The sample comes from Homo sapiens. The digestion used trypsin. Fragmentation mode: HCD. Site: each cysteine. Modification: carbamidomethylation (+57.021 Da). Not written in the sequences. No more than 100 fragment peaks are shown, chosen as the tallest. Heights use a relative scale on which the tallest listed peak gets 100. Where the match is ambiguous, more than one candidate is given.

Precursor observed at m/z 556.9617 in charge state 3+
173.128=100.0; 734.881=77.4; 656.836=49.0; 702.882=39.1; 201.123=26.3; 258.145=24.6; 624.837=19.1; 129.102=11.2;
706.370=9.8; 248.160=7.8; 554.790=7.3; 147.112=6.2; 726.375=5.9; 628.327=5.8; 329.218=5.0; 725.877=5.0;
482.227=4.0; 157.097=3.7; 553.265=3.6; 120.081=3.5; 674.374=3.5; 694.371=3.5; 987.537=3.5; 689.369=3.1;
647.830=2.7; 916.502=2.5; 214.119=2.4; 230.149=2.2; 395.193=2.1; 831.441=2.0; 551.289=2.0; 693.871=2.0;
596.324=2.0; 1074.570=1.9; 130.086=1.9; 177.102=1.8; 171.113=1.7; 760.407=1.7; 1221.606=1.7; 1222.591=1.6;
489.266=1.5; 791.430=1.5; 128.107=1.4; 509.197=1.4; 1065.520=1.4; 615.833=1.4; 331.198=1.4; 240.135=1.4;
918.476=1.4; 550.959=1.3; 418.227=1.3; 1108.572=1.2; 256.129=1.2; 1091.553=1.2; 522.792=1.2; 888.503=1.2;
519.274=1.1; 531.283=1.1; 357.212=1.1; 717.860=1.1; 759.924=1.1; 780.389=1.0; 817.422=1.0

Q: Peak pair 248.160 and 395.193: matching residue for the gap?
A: The spacing comes out at 147.033. That corresponds to methionine (M) with oxidation, residue mass 147.035.

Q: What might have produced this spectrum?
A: SLGVGFATRQVASM(+15.99)TK 99%

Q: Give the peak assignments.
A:
120.081 immonium F
129.102 y1-18
130.086 y1-17
147.112 y1
157.097 int GV
171.113 int LG
173.128 a2
201.123 b2
214.119 int GVG
230.149 a3
240.135 b3-18
248.160 y2
258.145 b3
329.218 a4
331.198 y3-64
357.212 b4
395.193 y3
418.227 y4-64
482.227 y4
489.266 y5-64
519.274 y9(2+)
522.792 y10-64(2+)
550.959 parent-18(3+)
551.289 parent-17(3+)
553.265 y5
554.790 y10(2+)
596.324 y11-64(2+)
624.837 y12-64(2+)
628.327 y11(2+)
647.830 y12-18(2+)
656.836 y12(2+)
674.374 y13-64(2+)
702.882 y14-64(2+)
706.370 y13(2+)
725.877 y14-18(2+)
726.375 y14-17(2+)
734.881 y14(2+)
780.389 y7
791.430 y15(2+)
918.476 y8-18
1091.553 y10-17
1108.572 y10

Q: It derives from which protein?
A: Fatty acid-binding protein, heart (FABP3, P05413), residues 23 to 38.

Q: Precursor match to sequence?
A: The mass error is -1.9 ppm, as the calculated m/z is 556.9628.

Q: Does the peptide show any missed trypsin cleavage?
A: The peptide has 1, after R9.